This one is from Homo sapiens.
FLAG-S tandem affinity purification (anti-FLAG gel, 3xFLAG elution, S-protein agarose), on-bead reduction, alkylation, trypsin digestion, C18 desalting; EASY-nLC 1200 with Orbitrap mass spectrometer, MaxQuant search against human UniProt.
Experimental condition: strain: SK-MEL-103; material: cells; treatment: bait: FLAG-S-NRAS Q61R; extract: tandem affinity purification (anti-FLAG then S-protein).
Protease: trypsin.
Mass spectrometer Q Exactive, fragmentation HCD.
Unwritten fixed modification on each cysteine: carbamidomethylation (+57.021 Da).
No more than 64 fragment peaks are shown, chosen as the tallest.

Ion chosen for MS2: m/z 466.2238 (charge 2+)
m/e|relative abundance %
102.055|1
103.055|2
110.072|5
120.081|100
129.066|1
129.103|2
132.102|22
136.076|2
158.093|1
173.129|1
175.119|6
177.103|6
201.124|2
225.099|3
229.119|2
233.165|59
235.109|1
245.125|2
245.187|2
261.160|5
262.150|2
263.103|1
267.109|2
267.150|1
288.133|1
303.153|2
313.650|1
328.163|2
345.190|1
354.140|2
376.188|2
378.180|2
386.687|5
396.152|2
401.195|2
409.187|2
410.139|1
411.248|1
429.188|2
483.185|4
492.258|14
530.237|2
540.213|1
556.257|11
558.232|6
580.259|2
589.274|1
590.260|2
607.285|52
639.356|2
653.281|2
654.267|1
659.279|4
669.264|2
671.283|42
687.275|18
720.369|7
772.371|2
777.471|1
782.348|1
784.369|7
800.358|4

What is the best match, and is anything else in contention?
FIDFM(+15.99)SR 99%

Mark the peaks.
175.12 (y1); 262.15 (y2); 409.19 (y3); 556.26 (y4); 671.28 (y5); 784.37 (y6); 261.16 (b2); 376.19 (b3); 158.09 (y1-NH3); 245.13 (y2-NH3); 345.19 (y3-CH4SO); 492.26 (y4-CH4SO); 607.29 (y5-CH4SO); 720.37 (y6-CH4SO); 233.17 (a2); 201.12 (internal-ID-CO); 229.12 (internal-ID); 235.11 (internal-DF-CO); 263.10 (internal-DF); 410.14 (internal-DFM(+15.99)); 120.08 (imm(F))

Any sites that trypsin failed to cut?
No site was missed.

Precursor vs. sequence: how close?
The theoretical value, m/z 466.2207, yields a relative error of +6.6 ppm.